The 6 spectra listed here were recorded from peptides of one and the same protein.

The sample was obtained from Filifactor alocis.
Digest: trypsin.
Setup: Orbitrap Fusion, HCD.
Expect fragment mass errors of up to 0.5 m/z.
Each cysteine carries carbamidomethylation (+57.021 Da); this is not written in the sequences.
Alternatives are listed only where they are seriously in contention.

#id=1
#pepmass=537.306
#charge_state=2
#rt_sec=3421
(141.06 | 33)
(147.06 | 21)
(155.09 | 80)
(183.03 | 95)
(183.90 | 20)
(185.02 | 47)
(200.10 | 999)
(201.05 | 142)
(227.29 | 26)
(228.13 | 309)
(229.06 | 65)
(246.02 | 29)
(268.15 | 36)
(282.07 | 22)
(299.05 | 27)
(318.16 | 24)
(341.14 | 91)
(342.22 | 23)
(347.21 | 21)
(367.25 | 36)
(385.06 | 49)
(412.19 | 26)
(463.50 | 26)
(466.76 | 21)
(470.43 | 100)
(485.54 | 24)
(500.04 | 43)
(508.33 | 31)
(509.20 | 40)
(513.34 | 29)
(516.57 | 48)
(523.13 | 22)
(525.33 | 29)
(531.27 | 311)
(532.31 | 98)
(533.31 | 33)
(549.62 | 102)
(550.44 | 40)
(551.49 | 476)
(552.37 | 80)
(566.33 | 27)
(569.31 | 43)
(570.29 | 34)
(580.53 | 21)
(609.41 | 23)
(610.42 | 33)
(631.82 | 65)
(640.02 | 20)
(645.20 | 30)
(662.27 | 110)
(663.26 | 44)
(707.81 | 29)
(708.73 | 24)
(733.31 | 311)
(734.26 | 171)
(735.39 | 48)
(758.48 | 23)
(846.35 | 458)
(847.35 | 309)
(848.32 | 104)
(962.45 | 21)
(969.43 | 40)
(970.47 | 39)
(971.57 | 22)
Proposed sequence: NIIAMPSTVK
Assignment confidence: 0.99
Other candidates: none
Annotated peaks: y1 (147.06); a2 (200.10); b2 or y2-H2O (228.13); y2 (246.02); b3 (341.14); y3 (347.21); b4 (412.19); y5 (531.27); y5 M+1 (532.31); y6 (662.27); y6 M+1 (663.26); y7 (733.31); y7 M+1 (734.26); y8 (846.35); y8 M+1 (847.35)

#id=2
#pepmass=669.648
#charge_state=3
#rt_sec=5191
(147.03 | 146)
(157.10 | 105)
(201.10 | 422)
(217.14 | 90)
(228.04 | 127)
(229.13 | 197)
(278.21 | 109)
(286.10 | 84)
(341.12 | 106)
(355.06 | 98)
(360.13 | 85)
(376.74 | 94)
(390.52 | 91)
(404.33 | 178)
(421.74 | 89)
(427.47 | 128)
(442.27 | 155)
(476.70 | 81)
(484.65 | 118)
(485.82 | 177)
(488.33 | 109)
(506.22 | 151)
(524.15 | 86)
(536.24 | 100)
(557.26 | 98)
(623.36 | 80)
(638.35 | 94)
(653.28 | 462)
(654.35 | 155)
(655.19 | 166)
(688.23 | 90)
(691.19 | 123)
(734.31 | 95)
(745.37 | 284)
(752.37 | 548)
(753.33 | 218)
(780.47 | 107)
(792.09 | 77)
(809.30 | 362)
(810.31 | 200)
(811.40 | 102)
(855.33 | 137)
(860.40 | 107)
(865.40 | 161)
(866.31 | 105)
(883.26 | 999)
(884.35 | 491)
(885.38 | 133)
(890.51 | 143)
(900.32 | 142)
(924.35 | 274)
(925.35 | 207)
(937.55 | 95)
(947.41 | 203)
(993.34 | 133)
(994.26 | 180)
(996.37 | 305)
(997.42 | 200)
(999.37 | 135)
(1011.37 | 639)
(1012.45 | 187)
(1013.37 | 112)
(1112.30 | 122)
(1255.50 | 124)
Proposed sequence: DLGIHSEMISDGVM(ox)DLMK
Assignment confidence: 0.95
Other candidates: none
Annotated peaks: y1 (147.03); a2 (201.10); b2 (229.13); y2 (278.21); b3 (286.10); b7++ or y6++ (376.74); b8++ (442.27); y4 (506.22); b5 (536.24); b6 (623.36); y5 (653.28); y5 M+1 (654.35); b7-H2O or y6-H2O (734.31); y6 or b7 (752.37); y7 (809.30); y7 M+1 (810.31); a8 (855.33); b16++ or b8-H2O (865.40); b8 (883.26); b8 M+1 (884.35); y8 (924.35); y8 M+1 (925.35); y17-H2O++ (937.55); y9-H2O (993.34); b9 (996.37); b9 M+1 (997.42); y9 (1011.37); y9 M+1 (1012.45); y11 or b12 (1255.50)

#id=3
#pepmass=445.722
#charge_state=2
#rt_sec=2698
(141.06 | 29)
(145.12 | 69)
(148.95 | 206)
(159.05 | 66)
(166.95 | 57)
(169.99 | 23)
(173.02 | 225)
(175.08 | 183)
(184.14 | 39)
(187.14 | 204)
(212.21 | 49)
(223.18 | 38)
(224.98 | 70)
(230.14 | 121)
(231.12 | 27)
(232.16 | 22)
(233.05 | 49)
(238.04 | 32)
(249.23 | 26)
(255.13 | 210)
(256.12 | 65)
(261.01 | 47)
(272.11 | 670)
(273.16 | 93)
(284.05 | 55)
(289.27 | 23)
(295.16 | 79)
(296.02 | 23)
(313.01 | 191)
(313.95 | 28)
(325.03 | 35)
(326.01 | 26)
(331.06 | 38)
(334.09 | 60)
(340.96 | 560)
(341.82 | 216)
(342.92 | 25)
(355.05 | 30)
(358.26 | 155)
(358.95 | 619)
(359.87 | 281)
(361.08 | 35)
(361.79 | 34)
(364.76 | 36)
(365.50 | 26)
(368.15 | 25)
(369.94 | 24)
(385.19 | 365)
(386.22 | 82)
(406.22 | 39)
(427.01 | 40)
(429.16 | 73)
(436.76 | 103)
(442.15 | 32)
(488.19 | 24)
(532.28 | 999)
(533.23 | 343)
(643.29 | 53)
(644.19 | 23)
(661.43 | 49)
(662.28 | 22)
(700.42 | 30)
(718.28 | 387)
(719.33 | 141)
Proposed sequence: GDGEFIPR
Assignment confidence: 0.99
Other candidates: none
Annotated peaks: b2 (173.02); y1 (175.08); b3 (230.14); y2-NH3 (255.13); y2 (272.11); b4 (358.95); y3-NH3 (368.15); y3 (385.19); y3 M+1 (386.22); precursor-H2O++ (436.76); b5-H2O (488.19); y4 (532.28); y4 M+1 (533.23); y5-H2O (643.29); y6-H2O (700.42); y6 (718.28); y6 M+1 (719.33)

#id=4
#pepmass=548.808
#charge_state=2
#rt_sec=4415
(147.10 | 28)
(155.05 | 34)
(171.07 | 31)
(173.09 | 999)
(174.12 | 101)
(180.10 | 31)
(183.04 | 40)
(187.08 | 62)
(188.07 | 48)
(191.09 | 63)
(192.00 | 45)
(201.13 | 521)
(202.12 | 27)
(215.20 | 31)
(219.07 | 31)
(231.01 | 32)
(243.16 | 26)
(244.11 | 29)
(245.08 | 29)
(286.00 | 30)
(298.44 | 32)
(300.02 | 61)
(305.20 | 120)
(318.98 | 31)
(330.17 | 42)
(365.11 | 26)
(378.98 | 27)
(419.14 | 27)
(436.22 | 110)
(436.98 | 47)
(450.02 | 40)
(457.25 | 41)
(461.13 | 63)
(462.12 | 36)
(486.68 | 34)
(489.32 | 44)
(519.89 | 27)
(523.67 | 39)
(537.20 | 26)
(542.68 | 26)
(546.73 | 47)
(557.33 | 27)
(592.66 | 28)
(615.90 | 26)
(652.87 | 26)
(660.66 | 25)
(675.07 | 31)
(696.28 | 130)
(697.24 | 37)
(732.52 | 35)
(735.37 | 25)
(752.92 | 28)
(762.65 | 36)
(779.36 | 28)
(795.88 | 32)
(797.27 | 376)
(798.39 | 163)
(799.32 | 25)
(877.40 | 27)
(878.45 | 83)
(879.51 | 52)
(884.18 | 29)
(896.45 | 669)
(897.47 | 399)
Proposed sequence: TVVTFLMGTK
Assignment confidence: 0.99
Other candidates: none
Annotated peaks: y1 (147.10); a2 (173.09); b2-H2O (183.04); b2 (201.13); b3 (300.02); y3 (305.20); y4-NH3 (419.14); y4 (436.22); y6 (696.28); y6 M+1 (697.24); y7-H2O (779.36); y7 (797.27); y7 M+1 (798.39); y8-H2O (878.45); y8 (896.45); y8 M+1 (897.47)

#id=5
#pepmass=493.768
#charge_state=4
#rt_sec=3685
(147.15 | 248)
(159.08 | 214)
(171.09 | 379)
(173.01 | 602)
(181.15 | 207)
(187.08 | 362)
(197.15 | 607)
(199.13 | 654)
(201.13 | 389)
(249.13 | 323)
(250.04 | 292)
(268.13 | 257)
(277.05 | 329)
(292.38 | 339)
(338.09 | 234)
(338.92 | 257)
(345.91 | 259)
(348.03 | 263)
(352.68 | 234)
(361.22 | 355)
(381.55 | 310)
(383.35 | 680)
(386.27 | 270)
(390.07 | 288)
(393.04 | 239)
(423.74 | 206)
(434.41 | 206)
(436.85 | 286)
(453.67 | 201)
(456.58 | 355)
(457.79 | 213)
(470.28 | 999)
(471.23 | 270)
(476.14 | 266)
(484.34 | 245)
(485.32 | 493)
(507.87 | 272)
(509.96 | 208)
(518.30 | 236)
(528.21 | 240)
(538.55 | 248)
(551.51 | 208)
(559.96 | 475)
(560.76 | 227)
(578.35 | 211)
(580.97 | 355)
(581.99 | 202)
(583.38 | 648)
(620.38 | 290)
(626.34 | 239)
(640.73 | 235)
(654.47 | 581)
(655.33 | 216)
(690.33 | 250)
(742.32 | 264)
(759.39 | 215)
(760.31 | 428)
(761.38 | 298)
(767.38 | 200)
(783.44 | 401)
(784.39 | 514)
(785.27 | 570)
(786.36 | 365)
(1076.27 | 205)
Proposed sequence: IYQERLVSAEEALSHVK
Assignment confidence: 0.99
Other candidates: none
Annotated peaks: y1 (147.15); a2 (249.13); b2 (277.05); y5++ (292.38); b5++ (345.91); y3 (383.35); y8++ (456.58); y4 (470.28); y4 M+1 (471.23); y5 (583.38); y16+++ (620.38); y6 (654.47); y6 M+1 (655.33); b5 (690.33); y7 (783.44); y14++ (784.39)

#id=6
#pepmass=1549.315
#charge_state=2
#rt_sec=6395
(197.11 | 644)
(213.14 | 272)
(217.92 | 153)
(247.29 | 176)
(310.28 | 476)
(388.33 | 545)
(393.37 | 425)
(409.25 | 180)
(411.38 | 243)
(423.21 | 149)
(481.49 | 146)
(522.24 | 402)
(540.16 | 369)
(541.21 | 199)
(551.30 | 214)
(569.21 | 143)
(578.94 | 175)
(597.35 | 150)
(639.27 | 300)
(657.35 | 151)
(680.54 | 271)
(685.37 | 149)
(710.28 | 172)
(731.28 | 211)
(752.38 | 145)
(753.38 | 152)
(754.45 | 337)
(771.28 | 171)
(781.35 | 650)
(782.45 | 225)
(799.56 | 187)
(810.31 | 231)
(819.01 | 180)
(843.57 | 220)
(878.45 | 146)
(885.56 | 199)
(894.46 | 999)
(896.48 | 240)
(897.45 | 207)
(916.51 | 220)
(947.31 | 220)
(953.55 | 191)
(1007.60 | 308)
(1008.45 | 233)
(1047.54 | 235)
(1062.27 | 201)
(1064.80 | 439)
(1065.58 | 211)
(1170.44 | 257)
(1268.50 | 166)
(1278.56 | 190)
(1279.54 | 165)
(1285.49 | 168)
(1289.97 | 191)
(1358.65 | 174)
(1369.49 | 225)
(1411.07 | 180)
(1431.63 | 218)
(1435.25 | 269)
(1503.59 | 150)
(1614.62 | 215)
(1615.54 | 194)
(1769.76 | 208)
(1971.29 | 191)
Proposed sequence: IVPVITEGSSVTTSINDVDYIITEYGIAK
Assignment confidence: 0.99
Other candidates: none
Annotated peaks: b2 (213.14); y2 (217.92); b3 (310.28); y4 (388.33); b4 (409.25); b5 (522.24); y5 (551.30); y6 (680.54); b7 (752.38); y7 (781.35); y7 M+1 (782.45); b9-H2O (878.45); y8 (894.46); b9 (896.48); y9 (1007.60); y9 M+1 (1008.45); y10 (1170.44); y11-NH3 (1268.50); y11 (1285.49)

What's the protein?
4-hydroxybutyrate coenzyme A transferase (cat, D6GQD7).

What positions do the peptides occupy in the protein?
IYQERLVSAEEALSHVK (6-22), GDGEFIPR (92-99), DLGIHSEMISDGVMDLMK (230-247), TVVTFLMGTK (263-272), NIIAMPSTVK (350-359), IVPVITEGSSVTTSINDVDYIITEYGIAK (365-393).

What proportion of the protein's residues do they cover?
Residue count: 92 covered of 435 total (21%).